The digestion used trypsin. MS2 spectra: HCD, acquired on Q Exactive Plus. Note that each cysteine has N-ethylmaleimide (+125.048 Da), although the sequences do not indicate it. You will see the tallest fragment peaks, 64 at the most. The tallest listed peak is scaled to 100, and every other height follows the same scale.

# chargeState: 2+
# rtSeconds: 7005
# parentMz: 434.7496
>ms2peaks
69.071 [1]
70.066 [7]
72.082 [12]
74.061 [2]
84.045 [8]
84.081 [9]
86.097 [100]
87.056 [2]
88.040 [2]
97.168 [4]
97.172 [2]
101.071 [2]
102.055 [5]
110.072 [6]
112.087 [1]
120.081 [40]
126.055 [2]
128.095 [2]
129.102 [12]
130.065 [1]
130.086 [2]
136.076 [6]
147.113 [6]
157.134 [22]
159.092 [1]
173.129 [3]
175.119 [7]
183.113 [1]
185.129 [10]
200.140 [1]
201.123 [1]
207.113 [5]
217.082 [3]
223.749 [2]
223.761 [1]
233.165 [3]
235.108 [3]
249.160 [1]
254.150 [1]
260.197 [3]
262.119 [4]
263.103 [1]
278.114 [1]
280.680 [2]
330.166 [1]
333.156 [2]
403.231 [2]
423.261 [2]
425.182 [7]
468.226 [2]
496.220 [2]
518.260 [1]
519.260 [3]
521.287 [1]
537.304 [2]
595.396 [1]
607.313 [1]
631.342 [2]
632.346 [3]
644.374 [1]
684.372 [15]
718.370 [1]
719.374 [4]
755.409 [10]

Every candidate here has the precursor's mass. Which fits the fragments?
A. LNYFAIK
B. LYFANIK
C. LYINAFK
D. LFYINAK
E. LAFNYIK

Answer: E
Totals of matched b and y ions: 3 for A, 3 for B, 2 for C, 3 for D and 7 for E.

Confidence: firm
Peak labels:
K-NH3 immonium: 84.081
L/I immonium: 86.097
N immonium: 87.056
F immonium: 120.081
y1-H2O: 129.102
y1-NH3: 130.086
Y immonium: 136.076
y1: 147.113
a2: 157.134
b2: 185.129
y2: 260.197
int(FN): 262.119
int(NY): 278.114
int(AFN): 333.156
y3: 423.261
int(FNY): 425.182
int(AFNY): 496.220
y4: 537.304
y5: 684.372
y6: 755.409